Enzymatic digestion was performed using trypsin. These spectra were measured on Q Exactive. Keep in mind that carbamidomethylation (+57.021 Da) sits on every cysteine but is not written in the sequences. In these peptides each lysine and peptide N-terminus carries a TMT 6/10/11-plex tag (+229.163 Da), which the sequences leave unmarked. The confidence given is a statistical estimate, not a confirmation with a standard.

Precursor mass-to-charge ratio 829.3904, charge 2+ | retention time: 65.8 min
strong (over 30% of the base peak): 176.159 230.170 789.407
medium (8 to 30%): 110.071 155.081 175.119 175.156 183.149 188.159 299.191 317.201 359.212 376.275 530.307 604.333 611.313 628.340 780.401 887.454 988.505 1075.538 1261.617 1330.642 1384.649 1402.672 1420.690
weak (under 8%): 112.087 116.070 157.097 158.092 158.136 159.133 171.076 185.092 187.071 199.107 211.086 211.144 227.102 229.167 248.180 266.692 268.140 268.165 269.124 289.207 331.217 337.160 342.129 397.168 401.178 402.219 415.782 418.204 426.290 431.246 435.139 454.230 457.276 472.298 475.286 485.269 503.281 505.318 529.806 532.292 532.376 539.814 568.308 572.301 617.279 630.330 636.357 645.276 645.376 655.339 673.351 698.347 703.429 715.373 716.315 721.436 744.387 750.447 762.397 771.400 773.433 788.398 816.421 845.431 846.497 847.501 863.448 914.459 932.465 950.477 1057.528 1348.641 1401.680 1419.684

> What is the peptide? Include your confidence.
S(ph)WSTATSPLGGER
Chance of being right: 0.99
Not ruled out: none found

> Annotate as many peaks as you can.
[(112.09, "R-NH3 immonium"), (158.09, "y1-NH3+"), (175.12, "y1+"), (230.17, "cleaved tag"), (268.17, "int(PLG)"), (397.17, "b1+"), (401.18, "y4-NH3+"), (418.20, "y4+"), (454.23, "int(PLGGE)"), (485.27, "b2-H3PO4+"), (572.30, "b3-H3PO4+"), (611.31, "y6-NH3+"), (628.34, "y6+"), (673.35, "b4-H3PO4+"), (698.35, "y7-NH3+"), (715.37, "y7+"), (744.39, "b5-H3PO4+"), (780.40, "prec-H3PO4++"), (816.42, "y8+"), (845.43, "b6-H3PO4+"), (887.45, "y9+"), (932.47, "b7-H3PO4+"), (988.51, "y10+"), (1057.53, "y11-H2O+"), (1075.54, "y11+"), (1261.62, "y12+")]